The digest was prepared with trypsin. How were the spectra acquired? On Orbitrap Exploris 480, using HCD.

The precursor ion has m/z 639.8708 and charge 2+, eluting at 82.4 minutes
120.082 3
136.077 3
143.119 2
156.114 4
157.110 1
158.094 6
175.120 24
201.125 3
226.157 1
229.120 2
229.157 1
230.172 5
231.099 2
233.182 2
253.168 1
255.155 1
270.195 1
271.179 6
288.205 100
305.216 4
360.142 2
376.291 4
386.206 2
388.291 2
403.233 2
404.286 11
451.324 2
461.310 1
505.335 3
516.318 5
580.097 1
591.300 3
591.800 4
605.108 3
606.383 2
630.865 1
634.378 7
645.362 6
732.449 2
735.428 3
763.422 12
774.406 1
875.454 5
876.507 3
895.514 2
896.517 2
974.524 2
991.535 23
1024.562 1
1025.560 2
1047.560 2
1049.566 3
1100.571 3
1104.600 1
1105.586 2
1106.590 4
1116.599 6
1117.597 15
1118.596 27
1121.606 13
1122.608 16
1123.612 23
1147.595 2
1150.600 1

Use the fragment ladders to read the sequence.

The neutral mass calculated from the precursor m/z 639.8708 and charge 2+ is 1277.727 Da.

y series read C-terminus first; origin at water plus a proton (19.018):
y1 175.120: +156.102 = R
y2 288.205: +113.085 = L/I
y3 403.233: +115.028 = D
y4 516.318: +113.085 = L/I
y5 645.362: +129.044 = E
y6 774.406: +129.044 = E
y7 875.454: +101.048 = T
From the final y ion to the whole peptide (MH+): 403.28 = V with the terminal +304.21

Stepping through the b ions from the N-terminus, beginning from a proton (1.007):
b1 404.286: +403.279 = V with the terminal +304.21
b2 505.335: +101.049 = T
b3 634.378: +129.043 = E
b4 763.422: +129.044 = E
b5 876.507: +113.085 = L/I
b6 991.535: +115.028 = D
Going from the last b ion to the whole peptide (MH+ minus water): 269.19 = maybe L/I + R; order not shown

The matching peptide is [+304.2071]-VTEELDLR; 1277.715 Da is its calculated mass. These steps cannot tell L from I.

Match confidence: confident
Peaks accounted for:
175.120 y1
288.205 y2
403.233 y3
516.318 y4
645.362 y5
774.406 y6
875.454 y7
404.286 b1
505.335 b2
634.378 b3
763.422 b4
876.507 b5
991.535 b6
157.110 y1-H2O
158.094 y1-NH3
270.195 y2-H2O
271.179 y2-NH3
386.206 y3-NH3
376.291 a1
606.383 a3
735.428 a4
630.865 parent-H2O^2
201.125 int(LD-CO)
229.120 int(LD)
231.099 int(TE)
360.142 int(TEE)
305.216 tag ion